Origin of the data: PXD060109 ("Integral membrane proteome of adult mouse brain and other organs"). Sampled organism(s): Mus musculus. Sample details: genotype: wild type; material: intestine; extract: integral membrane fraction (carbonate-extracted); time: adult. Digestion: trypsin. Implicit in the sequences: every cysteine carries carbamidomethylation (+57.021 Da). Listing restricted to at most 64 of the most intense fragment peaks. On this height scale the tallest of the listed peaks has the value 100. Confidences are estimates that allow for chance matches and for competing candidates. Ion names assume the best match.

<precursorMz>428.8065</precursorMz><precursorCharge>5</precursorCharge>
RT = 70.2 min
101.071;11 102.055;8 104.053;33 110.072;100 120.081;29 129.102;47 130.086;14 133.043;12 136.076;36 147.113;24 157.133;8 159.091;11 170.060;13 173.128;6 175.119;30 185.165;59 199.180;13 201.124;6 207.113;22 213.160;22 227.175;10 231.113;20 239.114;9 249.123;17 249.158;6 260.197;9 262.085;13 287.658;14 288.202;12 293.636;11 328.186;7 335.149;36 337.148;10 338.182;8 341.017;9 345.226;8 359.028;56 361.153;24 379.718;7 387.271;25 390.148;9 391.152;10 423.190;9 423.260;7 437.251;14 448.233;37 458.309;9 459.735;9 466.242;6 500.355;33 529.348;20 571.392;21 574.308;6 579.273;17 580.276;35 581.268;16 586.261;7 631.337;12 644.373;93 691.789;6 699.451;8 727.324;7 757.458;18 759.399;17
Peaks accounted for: {"y(1) +K": 147.113, "y(2) +I": 260.197, "y(3) +Y": 423.260, "y(7)++": 466.242, "y(10)++ +CMC": 691.789, "b(2) +HT": 239.114, "b(3) +V": 338.182, "b(4) +V": 437.251, "b(5) +H": 574.308, "b(5)++": 287.658, "b(7)++ +LA": 379.718, "b(8)++ +C": 459.735, "y(1)-H2O": 129.102, "y(1)-NH3": 130.086, "immonium M": 104.053, "immonium H": 110.072, "immonium F": 120.081, "immonium C(cam)": 133.043, "immonium Y": 136.076}
Best match: HTVVHLACMCHSFHYIK
Reliability: 0.99
Could also be: none
Formula: C95H142N28O23S3; Theoretical neutral mass: 2138.9965 Da; Mass error: -0.2 ppm; Backbone bonds with an ion: 10 of 16; Protein's organism: Mus musculus; Neutral mass: 2138.996 Da; Order taken from the database: H1-T2, L6-A7, M9-C10, H11-H14
Looks chimeric with: NM[Oxidation]VPQQALVIR, charge 3, m/z 428.91; its peaks: y(1) 175.119, b(2) 262.085, y(2) 288.202, b(3) 361.153, y(3) 387.271, y(4) 500.355, y(5) 571.392, b(5) 586.261, y(6) 699.451